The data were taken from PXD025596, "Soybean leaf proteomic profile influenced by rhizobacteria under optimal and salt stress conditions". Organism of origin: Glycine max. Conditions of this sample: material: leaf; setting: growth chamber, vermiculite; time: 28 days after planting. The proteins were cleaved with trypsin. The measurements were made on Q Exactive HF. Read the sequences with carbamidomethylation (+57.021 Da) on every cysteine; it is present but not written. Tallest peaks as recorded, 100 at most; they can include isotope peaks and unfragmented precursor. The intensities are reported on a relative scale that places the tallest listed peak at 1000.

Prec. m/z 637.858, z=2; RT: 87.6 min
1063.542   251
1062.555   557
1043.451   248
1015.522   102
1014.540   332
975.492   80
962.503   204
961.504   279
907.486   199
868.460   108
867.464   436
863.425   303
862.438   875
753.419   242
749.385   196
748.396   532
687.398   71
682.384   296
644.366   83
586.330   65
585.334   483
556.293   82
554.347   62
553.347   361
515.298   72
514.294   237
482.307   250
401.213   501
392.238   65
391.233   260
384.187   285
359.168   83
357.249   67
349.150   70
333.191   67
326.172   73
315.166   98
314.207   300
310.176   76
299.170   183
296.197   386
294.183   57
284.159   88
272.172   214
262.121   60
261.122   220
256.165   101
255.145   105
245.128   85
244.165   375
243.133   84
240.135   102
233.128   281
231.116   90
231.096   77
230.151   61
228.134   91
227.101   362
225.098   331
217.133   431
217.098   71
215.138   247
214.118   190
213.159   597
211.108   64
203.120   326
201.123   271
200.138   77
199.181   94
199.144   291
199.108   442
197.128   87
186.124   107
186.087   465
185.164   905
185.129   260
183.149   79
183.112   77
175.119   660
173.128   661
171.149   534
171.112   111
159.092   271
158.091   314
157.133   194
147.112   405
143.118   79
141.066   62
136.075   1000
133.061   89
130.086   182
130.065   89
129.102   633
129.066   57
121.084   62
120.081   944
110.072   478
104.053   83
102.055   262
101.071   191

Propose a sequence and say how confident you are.
#1 VLTVNYALPER (0.99)

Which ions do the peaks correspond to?
175.119 y1 | 401.213 y3 | 514.294 y4 | 585.334 y5 | 748.396 y6 | 862.438 y7 | 961.504 y8 | 1062.555 y9 | 213.159 b2 | 314.207 b3 | 158.091 y1-NH3 | 384.187 y3-NH3 | 296.197 b3-H2O | 185.164 a2 | 315.166 internal TVN | 349.150 internal NYA | 102.055 E immonium | 136.075 Y immonium | 515.298 y4 13C | 962.503 y8 13C

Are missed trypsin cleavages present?
Count: 0.

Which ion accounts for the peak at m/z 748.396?
m/z 748.396 is due to y6, that is, the last 6 residues (YALPER), charge 1+.

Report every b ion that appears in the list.
b2 and b3.

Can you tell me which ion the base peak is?
The m/z 136.075 peak is Y immonium, meaning the immonium ion of tyrosine.